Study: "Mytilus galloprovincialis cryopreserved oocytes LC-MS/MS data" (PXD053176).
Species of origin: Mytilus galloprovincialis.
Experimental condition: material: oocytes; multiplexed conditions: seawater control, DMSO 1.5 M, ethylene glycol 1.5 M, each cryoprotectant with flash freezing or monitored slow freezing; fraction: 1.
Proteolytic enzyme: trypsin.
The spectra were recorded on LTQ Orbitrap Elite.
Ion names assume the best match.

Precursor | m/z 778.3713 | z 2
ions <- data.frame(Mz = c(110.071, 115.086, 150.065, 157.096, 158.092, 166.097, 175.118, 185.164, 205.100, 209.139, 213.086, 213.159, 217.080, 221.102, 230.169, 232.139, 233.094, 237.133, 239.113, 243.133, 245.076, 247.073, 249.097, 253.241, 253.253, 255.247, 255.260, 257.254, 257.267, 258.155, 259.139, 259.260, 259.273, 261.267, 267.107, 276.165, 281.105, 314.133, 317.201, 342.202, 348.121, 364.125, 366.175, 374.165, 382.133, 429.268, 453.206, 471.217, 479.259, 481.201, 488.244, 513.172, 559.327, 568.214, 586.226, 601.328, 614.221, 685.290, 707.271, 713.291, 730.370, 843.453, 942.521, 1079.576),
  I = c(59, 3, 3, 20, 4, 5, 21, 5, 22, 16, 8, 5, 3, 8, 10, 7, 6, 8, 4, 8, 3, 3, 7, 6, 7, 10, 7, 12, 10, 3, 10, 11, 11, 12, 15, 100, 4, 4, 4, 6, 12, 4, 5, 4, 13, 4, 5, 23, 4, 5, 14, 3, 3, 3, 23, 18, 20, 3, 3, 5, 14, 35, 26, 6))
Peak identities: [(110.071, "immonium H"), (158.092, "y1-17"), (175.118, "y1"), (185.164, "int VI-28"), (205.100, "a2"), (209.139, "int HV-28"), (213.086, "int PD"), (213.159, "int VI"), (217.080, "int DT"), (233.094, "b2"), (237.133, "int HV"), (239.113, "int EH-28"), (243.133, "int IE"), (245.076, "int DE"), (247.073, "int MD"), (249.097, "int EH-18"), (258.155, "y2-18"), (259.139, "y2-17"), (267.107, "int EH"), (276.165, "y2"), (314.133, "int PDT"), (342.202, "int VIE"), (348.121, "b3"), (364.125, "int DEH-18"), (366.175, "int EHV"), (374.165, "y3-17"), (382.133, "int DEH"), (471.217, "y4-17"), (479.259, "int EHVI"), (481.201, "int DEHV"), (488.244, "y4"), (513.172, "int MDEH"), (586.226, "a5"), (601.328, "y5"), (614.221, "b5"), (685.290, "a6"), (713.291, "b6"), (730.370, "y6"), (843.453, "y7"), (942.521, "y8"), (1079.576, "y9")]
ID: TMDEHVIELPDTR - secure
Chemical formula: C65H106N18O24S; Backbone bonds with an ion: 10 of 12; Observed mass: 1554.728 Da; Residues whose order the peaks leave open: T1-M2, P10-D11